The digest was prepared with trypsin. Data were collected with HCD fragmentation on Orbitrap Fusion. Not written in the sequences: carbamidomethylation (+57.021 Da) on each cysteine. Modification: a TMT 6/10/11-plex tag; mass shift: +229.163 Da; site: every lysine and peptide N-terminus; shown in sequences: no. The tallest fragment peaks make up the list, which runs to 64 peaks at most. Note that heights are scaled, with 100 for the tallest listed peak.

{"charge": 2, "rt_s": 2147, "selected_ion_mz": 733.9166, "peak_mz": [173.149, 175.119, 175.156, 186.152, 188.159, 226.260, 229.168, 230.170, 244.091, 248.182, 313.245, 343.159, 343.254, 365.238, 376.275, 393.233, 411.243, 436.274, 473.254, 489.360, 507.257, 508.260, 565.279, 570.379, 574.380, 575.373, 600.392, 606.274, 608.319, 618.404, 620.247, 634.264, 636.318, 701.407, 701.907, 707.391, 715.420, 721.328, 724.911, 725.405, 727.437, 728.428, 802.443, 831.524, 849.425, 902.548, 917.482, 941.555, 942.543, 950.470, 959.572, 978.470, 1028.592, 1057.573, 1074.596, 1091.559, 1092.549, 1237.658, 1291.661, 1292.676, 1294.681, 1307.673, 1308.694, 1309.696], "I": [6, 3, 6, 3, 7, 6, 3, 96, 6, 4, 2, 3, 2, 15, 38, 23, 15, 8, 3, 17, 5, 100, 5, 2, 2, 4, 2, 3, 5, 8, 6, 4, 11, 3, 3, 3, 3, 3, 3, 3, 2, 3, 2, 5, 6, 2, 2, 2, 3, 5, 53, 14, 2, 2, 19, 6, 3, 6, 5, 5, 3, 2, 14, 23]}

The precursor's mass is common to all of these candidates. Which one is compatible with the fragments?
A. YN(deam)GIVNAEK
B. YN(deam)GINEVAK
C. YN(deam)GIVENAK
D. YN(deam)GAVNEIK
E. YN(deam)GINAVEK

(D)
Matched fragment ions of the b and y series: 8 for A, 8 for B, 8 for C, 13 for D and 8 for E.

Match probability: 99%
Assignments: cleaved tag at 230.17, int NE at 244.09, int VNE at 343.16, a1 at 365.24, y1 at 376.28, b1 at 393.23, y2 at 489.36, b2 at 508.26, b3 at 565.28, y3-H2O at 600.39, a4 at 608.32, y3 at 618.40, b4 at 636.32, y4-NH3 at 715.42, precursor-H2O++ at 724.91, precursor-NH3++ at 725.41, b6 at 849.43, y6 at 902.55, y7-H2O at 941.56, y7-NH3 at 942.54, a7 at 950.47, y7 at 959.57, b7 at 978.47, y8-NH3 at 1057.57, y8 at 1074.60, b8 at 1091.56